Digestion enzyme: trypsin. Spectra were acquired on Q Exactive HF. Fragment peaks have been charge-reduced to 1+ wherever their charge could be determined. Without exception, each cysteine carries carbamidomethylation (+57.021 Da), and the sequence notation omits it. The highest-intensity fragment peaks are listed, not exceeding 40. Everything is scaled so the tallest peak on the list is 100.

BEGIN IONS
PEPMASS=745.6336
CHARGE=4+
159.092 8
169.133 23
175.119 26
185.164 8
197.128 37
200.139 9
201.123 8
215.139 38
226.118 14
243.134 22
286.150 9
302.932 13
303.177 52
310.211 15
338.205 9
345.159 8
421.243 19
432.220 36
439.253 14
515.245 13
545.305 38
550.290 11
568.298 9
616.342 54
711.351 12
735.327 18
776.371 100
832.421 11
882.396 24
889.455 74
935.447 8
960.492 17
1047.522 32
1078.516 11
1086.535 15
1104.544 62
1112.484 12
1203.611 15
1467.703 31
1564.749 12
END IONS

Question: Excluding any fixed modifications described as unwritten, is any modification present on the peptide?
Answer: None.

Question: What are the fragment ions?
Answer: 169.13: internal PV-CO; 175.12: y1; 197.13: internal PV; 215.14: a2; 243.13: b2; 286.15: y2-NH3; 303.18: y2; 310.21: internal PVI; 338.21: b3-H2O; 345.16: internal ALC; 432.22: y3; 439.25: b4-H2O; 545.31: y4; 568.30: b5-H2O; 616.34: y5; 776.37: y6; 832.42: b15(2+); 889.46: y7; 935.45: b8-H2O; 960.49: y8; 1047.52: y9; 1086.54: y10-H2O; 1104.54: y10; 1203.61: y11; 1467.70: b13; 1564.75: b14

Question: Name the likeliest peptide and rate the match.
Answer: ELLTEFGYKGEEAPVIVGSALCALEQR
ID confidence: very high, 99%